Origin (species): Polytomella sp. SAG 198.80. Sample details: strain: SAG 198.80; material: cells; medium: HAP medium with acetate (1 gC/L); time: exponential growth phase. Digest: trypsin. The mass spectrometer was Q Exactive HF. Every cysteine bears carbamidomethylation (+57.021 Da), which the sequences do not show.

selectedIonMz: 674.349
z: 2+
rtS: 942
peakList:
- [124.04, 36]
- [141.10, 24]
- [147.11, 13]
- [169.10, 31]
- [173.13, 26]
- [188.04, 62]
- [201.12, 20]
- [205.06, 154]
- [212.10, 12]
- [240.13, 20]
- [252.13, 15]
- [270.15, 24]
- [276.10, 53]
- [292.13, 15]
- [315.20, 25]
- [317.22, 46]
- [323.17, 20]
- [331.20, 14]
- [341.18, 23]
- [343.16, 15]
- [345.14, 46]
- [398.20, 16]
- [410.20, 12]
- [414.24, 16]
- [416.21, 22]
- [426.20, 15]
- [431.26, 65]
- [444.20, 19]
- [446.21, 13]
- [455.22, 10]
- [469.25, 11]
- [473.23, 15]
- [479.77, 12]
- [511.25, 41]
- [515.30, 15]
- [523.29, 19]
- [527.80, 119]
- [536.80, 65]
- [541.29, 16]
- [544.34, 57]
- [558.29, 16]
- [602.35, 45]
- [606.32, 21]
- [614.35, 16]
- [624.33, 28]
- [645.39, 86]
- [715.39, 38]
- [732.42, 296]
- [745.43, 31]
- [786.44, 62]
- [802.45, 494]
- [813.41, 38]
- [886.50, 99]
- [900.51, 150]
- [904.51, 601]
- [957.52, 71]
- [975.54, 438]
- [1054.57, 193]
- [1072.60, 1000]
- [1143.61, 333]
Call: GM[+15.9949]APATASTLNGLK (secure, 99%)
Modifications: oxidation on M2
Calculated monoisotopic mass: 1346.6864 Da
Matched intensity: 65%
Backbone bonds with an ion: 10 of 13
Stretches of unproven order: G1-M2, T6-A7, G12-L13
What each peak is: 1072.60 [y11], 904.51 [y9], 975.54 [y10], 732.42 [y7], 205.06 [b2], 527.80 [y11-18^2+], 886.50 [y9-18], 645.39 [y6], 957.52 [y10-18], 431.26 [y4], 536.80 [y11^2+], 786.44 [y8-17], 544.34 [y5], 276.10 [b3], 317.22 [y3], 715.39 [y7-17], 169.10 [AP internal], 270.15 [PAT internal], 141.10 [AP-28 internal], 341.18 [APAT internal], 416.21 [STLN internal], 240.13 [APA internal], 414.24 [y4-17], 252.13 [PAT-18 internal], 147.11 [y1], 479.77 [y10-17^2+], 212.10 [b3-64]